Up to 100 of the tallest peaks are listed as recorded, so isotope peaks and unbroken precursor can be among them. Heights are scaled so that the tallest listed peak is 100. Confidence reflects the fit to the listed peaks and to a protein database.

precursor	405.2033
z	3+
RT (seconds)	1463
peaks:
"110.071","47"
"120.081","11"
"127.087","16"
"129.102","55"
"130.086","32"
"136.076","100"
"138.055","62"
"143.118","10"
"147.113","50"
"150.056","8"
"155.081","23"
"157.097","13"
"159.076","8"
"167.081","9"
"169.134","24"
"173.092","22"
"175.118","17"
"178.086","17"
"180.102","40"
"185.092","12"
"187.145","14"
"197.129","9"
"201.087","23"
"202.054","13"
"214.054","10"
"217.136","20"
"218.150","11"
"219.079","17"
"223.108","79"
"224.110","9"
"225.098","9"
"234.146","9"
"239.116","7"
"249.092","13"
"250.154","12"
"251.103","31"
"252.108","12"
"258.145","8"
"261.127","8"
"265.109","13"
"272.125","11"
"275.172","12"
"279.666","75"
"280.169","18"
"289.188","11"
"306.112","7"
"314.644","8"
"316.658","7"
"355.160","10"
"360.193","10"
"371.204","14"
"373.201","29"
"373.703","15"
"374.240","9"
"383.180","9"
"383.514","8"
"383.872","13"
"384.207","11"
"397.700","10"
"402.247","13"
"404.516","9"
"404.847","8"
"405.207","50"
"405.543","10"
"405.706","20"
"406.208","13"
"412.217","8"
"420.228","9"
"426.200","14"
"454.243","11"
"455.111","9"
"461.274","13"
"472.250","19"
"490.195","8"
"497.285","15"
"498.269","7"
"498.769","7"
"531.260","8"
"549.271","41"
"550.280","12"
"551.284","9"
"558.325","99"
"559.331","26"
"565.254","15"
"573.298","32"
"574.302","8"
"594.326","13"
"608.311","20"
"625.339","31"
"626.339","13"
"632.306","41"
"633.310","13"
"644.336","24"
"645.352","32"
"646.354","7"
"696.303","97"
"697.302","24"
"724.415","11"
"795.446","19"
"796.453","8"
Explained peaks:
129.102,y1-H2O
405.207,p^3+
147.113,y1
110.071,imm(H)
130.086,y1-NH3
625.339,y5
155.081,b2-CH4SO
608.311,y5-NH3
795.446,y7
219.079,b2
497.285,y4
426.200,b5-CH4SO
383.872,p-CH4SO^3+
626.339,y5 iso1
454.243,y8-NH3^2+
384.207,p-CH4SO^3+ iso1
724.415,y6
405.543,p^3+ iso1
355.160,b4-CH4SO
490.195,b5
796.453,y7 iso1
498.769,y9^2+ iso1
498.269,y9^2+
Candidates: {"AM[Oxidation]AEAVQNHVK": "90%"}
Modified residues: oxidation on M2; Calculated mass: 1212.5921 Da; Precursor error: -3.3 ppm; Backbone bonds with an ion: 6 of 10; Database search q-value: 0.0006; Protein's organism: Rattus norvegicus; Precursor neutral mass: 1212.588 Da
Likely also present: TM[Oxidation]GC[Methylthio]LATTHSK (3+, m/z 404.51): y2 234.146, b2 249.092, b3 306.112, y3 371.204, b4 455.111, y4 472.250, y5 573.298, y6 644.336

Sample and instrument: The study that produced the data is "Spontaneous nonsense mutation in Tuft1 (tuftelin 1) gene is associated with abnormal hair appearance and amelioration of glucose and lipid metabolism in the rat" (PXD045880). Species of origin: Rattus norvegicus. Recorded for this sample: strain: BXH6 recombinant inbred; material: liver; genotype: wild type. Digestion enzyme: trypsin. Instrument = Orbitrap Exploris 480; fragmentation = HCD.